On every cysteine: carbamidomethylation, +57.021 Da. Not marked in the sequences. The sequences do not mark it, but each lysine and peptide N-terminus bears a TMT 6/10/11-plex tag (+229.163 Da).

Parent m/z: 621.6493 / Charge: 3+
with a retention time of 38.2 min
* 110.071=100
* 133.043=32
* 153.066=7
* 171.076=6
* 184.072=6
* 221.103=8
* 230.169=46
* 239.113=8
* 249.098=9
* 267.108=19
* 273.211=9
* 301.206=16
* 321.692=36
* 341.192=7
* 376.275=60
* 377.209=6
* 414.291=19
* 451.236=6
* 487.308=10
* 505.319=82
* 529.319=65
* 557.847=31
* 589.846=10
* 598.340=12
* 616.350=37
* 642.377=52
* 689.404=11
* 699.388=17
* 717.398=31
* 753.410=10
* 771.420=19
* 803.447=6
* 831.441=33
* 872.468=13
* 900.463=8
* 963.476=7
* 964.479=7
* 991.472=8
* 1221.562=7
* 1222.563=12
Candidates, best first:
  ALDSTNCTEHEK, 99%
Modifications: only the fixed ones | Mass error: +0.8 ppm | Taxon: Drosophila melanogaster | Observed mass: 1861.926 Da
Fragment assignments:
376.275 y(1)
505.319 y(2)
642.377 y(3)
321.692 y(3)++
771.420 y(4)
872.468 y(5)
301.206 b(1)
414.291 b(2)
529.319 b(3)
616.350 b(4)
717.398 b(5)
831.441 b(6)
991.472 b(7)
1221.562 b(9)
487.308 y(2)-H2O
753.410 y(4)-H2O
377.209 y(4)-H2O++
598.340 b(4)-H2O
699.388 b(5)-H2O
273.211 a(1)
689.404 a(5)
803.447 a(6)
963.476 a(7)
239.113 int EH-CO
249.098 int EH-H2O
267.108 int EH
110.071 Imm-H
133.043 Imm-C(cam)
230.169 whole tag
964.479 a(7) 13C

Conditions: Taxon: Drosophila melanogaster. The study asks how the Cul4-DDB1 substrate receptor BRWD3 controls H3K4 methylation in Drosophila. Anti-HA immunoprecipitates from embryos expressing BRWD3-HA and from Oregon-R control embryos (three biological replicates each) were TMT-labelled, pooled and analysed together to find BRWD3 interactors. Experimental condition: material: embryos; time: 18-24 h after egg laying; extract: anti-HA immunoprecipitation; mixed conditions: BRWD3-HA IP and Oregon-R control IP, 3 replicates each. The proteins were cleaved with trypsin. MS instrument: Orbitrap Fusion | fragmentation: HCD.